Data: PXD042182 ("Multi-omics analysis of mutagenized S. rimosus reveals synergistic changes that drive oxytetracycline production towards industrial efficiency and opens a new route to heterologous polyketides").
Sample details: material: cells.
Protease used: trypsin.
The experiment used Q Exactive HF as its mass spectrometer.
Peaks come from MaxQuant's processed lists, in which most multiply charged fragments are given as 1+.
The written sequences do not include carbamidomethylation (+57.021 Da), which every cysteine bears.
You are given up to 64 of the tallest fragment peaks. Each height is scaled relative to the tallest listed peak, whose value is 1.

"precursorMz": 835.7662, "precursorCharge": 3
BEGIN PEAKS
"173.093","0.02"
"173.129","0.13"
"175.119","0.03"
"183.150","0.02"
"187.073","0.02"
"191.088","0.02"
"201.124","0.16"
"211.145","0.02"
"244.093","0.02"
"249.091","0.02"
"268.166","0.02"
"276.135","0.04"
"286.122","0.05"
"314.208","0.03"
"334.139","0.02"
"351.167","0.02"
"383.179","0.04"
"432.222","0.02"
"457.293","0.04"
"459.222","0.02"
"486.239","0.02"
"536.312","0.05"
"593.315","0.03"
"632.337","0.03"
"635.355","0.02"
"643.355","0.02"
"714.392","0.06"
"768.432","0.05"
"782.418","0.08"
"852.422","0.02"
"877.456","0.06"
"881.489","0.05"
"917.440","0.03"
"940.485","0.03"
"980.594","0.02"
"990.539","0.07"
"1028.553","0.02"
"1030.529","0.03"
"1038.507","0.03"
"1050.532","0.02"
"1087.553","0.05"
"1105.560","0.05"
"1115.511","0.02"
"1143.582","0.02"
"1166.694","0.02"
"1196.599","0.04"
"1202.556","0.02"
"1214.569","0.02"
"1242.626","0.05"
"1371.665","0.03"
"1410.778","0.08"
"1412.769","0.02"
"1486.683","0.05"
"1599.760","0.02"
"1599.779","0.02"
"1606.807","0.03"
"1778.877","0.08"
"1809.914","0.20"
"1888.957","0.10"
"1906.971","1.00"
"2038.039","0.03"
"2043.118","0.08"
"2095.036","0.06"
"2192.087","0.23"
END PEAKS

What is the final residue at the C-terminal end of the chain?
It is lysine (K).

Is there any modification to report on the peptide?
The answer is no.

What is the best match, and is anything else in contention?
SLLPGMPPLLDEHDLYAADRPGK
Chance of being right: 99%
Not ruled out: none found

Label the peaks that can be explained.
173.13 is a2, 183.15 is int. LP-CO, 187.07 is int. AD, 201.12 is b2, 211.15 is int. LP, 268.17 is int. LPG, 286.12 is int. PGM, 314.21 is b3, 457.29 is y4, 536.31 is int. PPLLD, 593.32 is int. PGMPPL, 643.36 is y6, 714.39 is y7, 877.46 is y8, 990.54 is y9, 1087.55 is y10-H2O, 1105.56 is y10, 1242.63 is y11, 1371.67 is y12, 1486.68 is y13, 1599.78 is y14, 1809.91 is y16, 1888.96 is y17-H2O, 1906.97 is y17, 2095.04 is y19, 2192.09 is y20

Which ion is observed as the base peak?
Assignment for m/z 1906.971: y17, i.e. the last 17 residues (PPLLDEHDLYAADRPGK), charge 1+.